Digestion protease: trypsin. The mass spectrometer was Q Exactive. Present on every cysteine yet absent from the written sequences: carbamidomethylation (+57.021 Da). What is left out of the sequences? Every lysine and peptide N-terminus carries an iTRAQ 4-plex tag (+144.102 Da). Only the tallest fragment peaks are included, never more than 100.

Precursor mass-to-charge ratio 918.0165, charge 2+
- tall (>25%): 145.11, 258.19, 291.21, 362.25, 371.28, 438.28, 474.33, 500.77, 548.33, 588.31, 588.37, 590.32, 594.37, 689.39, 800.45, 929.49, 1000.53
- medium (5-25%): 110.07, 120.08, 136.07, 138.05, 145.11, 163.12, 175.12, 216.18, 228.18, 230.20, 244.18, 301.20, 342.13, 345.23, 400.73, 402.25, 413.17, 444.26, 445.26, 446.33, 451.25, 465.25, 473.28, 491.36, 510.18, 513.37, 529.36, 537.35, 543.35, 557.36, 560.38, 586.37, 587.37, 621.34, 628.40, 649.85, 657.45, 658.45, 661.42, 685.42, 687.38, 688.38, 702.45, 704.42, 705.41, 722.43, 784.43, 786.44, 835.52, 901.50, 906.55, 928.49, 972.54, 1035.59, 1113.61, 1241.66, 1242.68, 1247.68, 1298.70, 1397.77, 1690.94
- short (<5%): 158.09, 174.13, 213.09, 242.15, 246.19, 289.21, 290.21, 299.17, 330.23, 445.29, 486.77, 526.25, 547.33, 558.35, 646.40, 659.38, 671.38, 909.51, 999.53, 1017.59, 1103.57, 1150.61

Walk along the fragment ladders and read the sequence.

For the precursor at m/z 918.0165 in charge state 2+, the neutral mass is 1834.018 Da.

y ions in order from the C-terminus, measured from water plus a proton (19.018):
y1 291.21: +272.19 = K(+144.10)
y2 438.28: +147.07 = F
y3 537.35: +99.07 = V
y4 594.37: +57.02 = G
y5 722.43: +128.06 = Q
y6 835.52: +113.09 = L/I
y7 906.55: +71.03 = A
y8 1035.59: +129.04 = E
y9 1150.61: +115.02 = D
y10 1247.68: +97.07 = P
What remains between the final y ion and the whole peptide (MH+)? 587.35 = a gap that this step does not resolve

b ions in order from the N-terminus, measured from a proton (1.007):
b2 474.33: +473.32 = possibly G + K(+144.10), after taking off the terminal +144.10
b3 588.37: +114.04 = N
b4 685.42: +97.05 = P
b5 800.45: +115.03 = D
b6 929.49: +129.04 = E
b7 1000.53: +71.04 = A
b8 1113.61: +113.08 = L/I
b10 1298.70: +185.09 = possibly A + N, or G + Q
b11 1397.77: +99.07 = V
The whole peptide (MH+ - H2O) lies 419.25 above the last b ion, matching possibly K(+144.10) + M(+15.99)

From these steps alone: [473.32 Da]NPDEALQGVFK. Leu and Ile weigh the same, so both are written L.

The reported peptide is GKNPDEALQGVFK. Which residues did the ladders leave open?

- (itraq4)-GK(itraq4): calculated 473.321, observed 473.32
Total: 1834.031 Da calculated, 1834.018 Da from the precursor.

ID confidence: very likely, 90%
Fragment matches:
y1+ 291.21
y2+ 438.28
y3+ 537.35
y4+ 594.37
y5+ 722.43
y6+ 835.52
y7+ 906.55
y8+ 1035.59
y9+ 1150.61
y10+ 1247.68
b2+ 474.33
b3+ 588.37
b4+ 685.42
b5+ 800.45
b6+ 929.49
b6++ 465.25
b7+ 1000.53
b7++ 500.77
b8+ 1113.61
b9++ 621.34
b10+ 1298.70
b10++ 649.85
b11+ 1397.77
y5-NH3+ 705.41
y8-H2O+ 1017.59
a1+ 174.13
a2+ 446.33
a3+ 560.38
a6+ 901.50
a7+ 972.54
precursor-NH3++ 909.51
int(PD) 213.09
int(LQ) 242.15
int(LQG) 299.17
int(PDE) 342.13
int(PDEA) 413.17
int(PDEAL) 526.25
immonium F 120.08
cleaved tag 145.11